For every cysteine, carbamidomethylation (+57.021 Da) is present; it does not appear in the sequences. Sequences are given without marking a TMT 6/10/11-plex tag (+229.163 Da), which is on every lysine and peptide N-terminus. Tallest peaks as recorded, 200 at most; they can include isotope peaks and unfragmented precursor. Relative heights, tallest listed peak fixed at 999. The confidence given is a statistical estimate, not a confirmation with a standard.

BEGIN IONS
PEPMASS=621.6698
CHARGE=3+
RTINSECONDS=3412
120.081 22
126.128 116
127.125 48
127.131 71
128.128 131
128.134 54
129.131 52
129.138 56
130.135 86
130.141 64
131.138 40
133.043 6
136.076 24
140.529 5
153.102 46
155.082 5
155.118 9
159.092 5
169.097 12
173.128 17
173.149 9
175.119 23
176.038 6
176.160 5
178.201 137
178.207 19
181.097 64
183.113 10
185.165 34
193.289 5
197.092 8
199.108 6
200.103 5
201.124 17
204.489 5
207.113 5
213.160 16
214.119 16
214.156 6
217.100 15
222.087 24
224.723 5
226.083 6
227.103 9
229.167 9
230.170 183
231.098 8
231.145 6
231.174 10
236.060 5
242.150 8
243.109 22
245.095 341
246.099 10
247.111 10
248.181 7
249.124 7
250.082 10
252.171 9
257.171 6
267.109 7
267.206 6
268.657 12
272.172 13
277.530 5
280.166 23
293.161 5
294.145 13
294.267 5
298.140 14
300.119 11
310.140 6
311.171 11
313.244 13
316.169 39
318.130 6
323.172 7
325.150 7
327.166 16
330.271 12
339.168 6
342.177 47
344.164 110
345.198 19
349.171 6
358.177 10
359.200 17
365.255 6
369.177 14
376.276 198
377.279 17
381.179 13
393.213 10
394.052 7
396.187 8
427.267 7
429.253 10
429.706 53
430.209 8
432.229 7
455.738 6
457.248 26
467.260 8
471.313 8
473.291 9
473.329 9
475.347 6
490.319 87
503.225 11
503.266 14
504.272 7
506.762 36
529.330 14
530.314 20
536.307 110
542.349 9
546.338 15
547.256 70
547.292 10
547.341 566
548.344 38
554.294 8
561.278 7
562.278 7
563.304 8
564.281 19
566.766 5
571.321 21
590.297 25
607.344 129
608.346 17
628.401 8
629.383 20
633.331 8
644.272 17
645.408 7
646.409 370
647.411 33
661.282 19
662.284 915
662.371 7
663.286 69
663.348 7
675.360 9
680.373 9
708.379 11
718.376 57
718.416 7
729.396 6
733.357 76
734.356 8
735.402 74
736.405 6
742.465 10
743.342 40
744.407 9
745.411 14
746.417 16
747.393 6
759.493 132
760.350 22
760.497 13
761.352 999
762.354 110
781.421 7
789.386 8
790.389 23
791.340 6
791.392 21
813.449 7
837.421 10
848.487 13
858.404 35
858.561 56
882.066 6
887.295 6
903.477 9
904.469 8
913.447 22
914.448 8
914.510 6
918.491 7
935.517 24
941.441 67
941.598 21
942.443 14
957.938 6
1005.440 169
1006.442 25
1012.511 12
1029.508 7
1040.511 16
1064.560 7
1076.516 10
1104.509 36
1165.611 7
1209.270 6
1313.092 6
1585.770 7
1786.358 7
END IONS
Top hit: DSDDVPM[Oxidation]VLVGNK
Assignment confidence: high, 99%
PTMs: oxidation on M7
Elemental formula: C74[13C]8H137N17[15N]2O27S
Mass error: +0.8 ppm
Explained intensity: 73%
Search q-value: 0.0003
Residues whose order the peaks leave open: none
Labelled peaks: reporter = 126.128; reporter = 127.125; reporter = 127.131; reporter = 128.128; reporter = 128.134; reporter = 129.131; reporter = 129.138; reporter = 130.135; reporter = 130.141; reporter = 131.138; internal VL-CO = 185.165; internal VL = 213.160; internal PM[Oxidation]-CO = 217.100; tag ion = 230.170; tag ion isotope = 231.174; internal PM[Oxidation] = 245.095; internal PM[Oxidation] isotope = 246.099; internal M[Oxidation]V = 247.111; internal VPM[Oxidation] = 344.164; b1 = 345.198; y1 = 376.276; y1 isotope = 377.279; b2 = 432.229; internal PM[Oxidation]VL = 457.248; y2-NH3 = 473.291; y2 = 490.319; y3-H2O = 529.330; y3-NH3 = 530.314; b3 = 547.256; y3 = 547.341; y3 isotope = 548.344; y4-H2O = 628.401; y4-NH3 = 629.383; b4-H2O = 644.272; y4 = 646.409; y4 isotope = 647.411; b4 = 662.284; b4 isotope = 663.286; a5 = 733.357; a5 isotope = 734.356; y5-NH3 = 742.465; b5-H2O = 743.342; y5 = 759.493; y5 isotope = 760.497; b5 = 761.352; b5 isotope = 762.354; b6 = 858.404; y6 = 858.561; b7-CH4SO = 941.441; y7-CH4SO = 941.598; b7-CH4SO isotope = 942.443; b7 = 1005.440; b7 isotope = 1006.442; b8-CH4SO = 1040.511; a8 = 1076.516; b8 = 1104.509

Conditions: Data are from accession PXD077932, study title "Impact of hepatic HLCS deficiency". Organism(s): Mus musculus. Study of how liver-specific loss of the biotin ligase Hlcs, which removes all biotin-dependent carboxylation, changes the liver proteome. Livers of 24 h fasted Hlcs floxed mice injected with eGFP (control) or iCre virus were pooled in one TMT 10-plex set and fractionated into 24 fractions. Recorded for this sample: run type: fraction series; material: liver; genotype: Hlcs floxed; time: 24 h fasted; tmt mix: eGFP-injected control and iCre-injected Hlcs liver knockout; fraction: 15. Protease for the digest: trypsin. Instrument and fragmentation method: Orbitrap Fusion Lumos, HCD.